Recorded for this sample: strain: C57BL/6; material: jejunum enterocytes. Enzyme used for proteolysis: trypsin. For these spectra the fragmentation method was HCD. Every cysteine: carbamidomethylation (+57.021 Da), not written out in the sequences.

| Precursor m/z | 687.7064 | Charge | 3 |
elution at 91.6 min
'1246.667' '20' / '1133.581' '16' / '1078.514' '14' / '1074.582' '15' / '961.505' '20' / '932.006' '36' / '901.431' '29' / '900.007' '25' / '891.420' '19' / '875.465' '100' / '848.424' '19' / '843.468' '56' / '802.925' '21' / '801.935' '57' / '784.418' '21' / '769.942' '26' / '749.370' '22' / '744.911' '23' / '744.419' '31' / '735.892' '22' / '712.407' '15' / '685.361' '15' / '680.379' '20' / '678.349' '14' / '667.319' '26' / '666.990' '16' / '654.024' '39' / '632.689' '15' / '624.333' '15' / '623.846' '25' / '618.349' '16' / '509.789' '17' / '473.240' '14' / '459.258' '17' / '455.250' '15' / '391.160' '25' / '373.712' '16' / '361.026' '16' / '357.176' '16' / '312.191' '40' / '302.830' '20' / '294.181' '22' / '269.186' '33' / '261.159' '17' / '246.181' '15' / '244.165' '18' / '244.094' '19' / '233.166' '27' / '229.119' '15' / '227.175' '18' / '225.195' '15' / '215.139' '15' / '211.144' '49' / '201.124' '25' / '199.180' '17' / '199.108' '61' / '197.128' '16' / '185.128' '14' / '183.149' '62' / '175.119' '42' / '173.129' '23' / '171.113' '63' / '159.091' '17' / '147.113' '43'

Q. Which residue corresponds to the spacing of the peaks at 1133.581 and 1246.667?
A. The gap is 113.086, which matches leucine or isoleucine (L/I), residue mass 113.084.

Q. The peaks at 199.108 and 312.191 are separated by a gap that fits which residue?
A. The gap is 113.083, which matches leucine or isoleucine (L/I), residue mass 113.084.

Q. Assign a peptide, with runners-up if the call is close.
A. TPLFDQIIDM[Oxidation]LRVEQVK
Conf.: confident, 99%

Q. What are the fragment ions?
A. 875.465 [y_14++] | 171.113 [a_2+] | 199.108 [b_2+] | 801.935 [y_13++] | 843.468 [y_14-CH4SO++] | 147.113 [y_1+] | 312.191 [b_3+] | 654.024 [y_16+++] | 932.006 [y_15++] | 744.419 [y_12++] | 623.846 [y_10++] | 391.160 [internal FDQ] | 900.007 [y_15-CH4SO++] | 294.181 [b_3-H2O+] | 735.892 [y_12-NH3++] | 680.379 [y_11++] | 1246.667 [y_10+] | 459.258 [b_4+] | 509.789 [y_8++] | 1133.581 [y_9+] | 357.176 [internal DQI] | 246.181 [y_2+] | 473.240 [internal PLFD]